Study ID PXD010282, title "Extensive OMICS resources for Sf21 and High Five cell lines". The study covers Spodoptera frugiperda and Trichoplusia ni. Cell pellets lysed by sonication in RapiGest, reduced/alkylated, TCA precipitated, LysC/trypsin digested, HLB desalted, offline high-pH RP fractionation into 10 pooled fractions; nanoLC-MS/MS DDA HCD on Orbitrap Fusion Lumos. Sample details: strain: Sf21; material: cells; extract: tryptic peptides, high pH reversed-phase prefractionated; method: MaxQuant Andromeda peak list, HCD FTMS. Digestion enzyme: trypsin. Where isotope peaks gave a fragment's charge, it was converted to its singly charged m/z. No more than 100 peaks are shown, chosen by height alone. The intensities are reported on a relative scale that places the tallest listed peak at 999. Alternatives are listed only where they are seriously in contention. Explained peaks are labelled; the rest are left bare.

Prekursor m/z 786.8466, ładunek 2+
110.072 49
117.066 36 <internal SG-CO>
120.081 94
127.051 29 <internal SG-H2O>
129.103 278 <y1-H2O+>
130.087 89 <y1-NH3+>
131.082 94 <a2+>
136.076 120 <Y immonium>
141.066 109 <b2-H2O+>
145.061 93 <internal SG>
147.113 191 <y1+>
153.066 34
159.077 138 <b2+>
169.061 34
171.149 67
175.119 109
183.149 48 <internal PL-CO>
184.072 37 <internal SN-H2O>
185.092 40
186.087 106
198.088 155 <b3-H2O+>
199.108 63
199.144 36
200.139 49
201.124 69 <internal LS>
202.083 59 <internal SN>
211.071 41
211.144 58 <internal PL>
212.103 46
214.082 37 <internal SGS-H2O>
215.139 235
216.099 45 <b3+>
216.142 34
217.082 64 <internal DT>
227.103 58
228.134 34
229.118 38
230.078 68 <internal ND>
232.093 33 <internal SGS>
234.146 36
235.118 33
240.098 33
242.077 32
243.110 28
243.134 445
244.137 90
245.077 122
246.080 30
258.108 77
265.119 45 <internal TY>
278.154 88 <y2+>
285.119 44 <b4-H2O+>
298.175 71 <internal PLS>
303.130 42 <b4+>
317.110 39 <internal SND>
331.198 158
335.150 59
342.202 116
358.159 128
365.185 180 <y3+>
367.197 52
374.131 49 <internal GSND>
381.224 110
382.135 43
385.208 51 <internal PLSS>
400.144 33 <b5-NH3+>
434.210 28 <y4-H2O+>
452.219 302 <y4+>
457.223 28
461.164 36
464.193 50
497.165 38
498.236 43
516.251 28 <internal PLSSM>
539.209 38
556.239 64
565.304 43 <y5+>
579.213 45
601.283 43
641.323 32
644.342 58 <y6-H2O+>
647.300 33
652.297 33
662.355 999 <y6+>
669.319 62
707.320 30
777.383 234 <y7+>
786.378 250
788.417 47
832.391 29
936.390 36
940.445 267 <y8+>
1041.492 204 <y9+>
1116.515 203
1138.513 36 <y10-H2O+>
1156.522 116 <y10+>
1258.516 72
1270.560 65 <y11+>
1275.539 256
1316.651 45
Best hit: ASGSNDTYDPLSSMK, probability 99%
Modified residues: none
Theoretical neutral mass: 1571.6774 Da
Mass error: +0.8 ppm
Cleavages seen: 13 of 14
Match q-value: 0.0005